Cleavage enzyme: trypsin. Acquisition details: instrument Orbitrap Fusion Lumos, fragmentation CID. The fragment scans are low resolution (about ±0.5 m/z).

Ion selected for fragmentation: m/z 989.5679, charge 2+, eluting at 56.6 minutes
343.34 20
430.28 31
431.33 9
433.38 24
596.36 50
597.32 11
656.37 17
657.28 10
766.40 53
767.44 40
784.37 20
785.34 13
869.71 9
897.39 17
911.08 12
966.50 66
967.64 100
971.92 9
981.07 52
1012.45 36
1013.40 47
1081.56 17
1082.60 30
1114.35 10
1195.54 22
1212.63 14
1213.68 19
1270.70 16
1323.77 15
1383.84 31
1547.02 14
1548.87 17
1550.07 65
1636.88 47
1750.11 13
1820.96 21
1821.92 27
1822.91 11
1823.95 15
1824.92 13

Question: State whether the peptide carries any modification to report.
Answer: Yes, the peptide has a TMT 6/10/11-plex tag on the N-terminus and a TMT 6/10/11-plex tag on K14.

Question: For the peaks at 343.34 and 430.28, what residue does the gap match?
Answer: They sit 86.94 apart, and that matches serine (S) (residue mass 87.03).

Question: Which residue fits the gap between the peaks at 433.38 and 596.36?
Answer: Between the peaks lies a gap of 162.98, matching tyrosine (Y), for which the residue mass is 163.06.

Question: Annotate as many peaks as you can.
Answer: y(7) = 966.50; y(5) = 766.40; y(3) = 596.36; b(7) = 1012.45; b(2) = 430.28; y(2) = 433.38; b(9)-NH3 = 1195.54; b(1) = 343.34; b(5) = 784.37; b(4) = 656.37; b(6) = 897.39; y(8) = 1081.56; y(12) = 1548.87; b(9) = 1212.63; b(5) M+1 = 785.34; y(3) M+1 = 597.32; b(2) M+1 = 431.33

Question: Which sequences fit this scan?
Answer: [+229.1629]-ISPEQIDTVGIYGK[+229.1629]
Confidence: very high, 99%

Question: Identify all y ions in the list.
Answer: y2, y3, y5, y7, y8 and y12.